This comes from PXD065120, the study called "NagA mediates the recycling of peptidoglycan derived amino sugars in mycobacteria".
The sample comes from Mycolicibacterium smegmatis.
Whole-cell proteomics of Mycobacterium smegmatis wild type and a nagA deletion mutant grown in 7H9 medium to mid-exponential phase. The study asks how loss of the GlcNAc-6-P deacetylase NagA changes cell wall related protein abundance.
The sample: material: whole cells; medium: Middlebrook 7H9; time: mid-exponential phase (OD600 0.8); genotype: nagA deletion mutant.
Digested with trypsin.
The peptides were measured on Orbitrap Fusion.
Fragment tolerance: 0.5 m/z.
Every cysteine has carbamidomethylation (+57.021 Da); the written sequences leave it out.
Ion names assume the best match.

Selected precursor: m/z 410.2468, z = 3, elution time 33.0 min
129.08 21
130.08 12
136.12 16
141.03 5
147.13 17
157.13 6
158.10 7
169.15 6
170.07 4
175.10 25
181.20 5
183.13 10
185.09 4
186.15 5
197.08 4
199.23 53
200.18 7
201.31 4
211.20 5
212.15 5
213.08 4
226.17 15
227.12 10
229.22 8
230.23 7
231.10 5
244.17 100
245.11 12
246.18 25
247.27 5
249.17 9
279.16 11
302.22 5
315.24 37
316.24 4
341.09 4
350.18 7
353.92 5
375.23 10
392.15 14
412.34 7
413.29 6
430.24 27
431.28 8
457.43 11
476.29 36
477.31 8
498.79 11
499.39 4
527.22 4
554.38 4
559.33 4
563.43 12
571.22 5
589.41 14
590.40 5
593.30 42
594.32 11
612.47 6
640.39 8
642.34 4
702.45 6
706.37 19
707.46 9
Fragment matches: 175.10 -> y1, 246.18 -> y2, 375.23 -> y3, 476.29 -> y4, 589.41 -> y5, 702.45 -> y6, 430.24 -> b4, 640.39 -> b6, 158.10 -> y1-NH3, 212.15 -> b2-H2O, 431.28 -> b4+i, 477.31 -> y4+i, 590.40 -> y5+i
Putative IDs:
1. KTTVPLITEAR (prob. 0.99)
Error: -0.1 ppm
Share of listed intensity explained: 23%
Cleavages seen: 7 of 10
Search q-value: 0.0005
Source protein: Phosphoenolpyruvate carboxykinase [GTP] (pckG, A0QP32)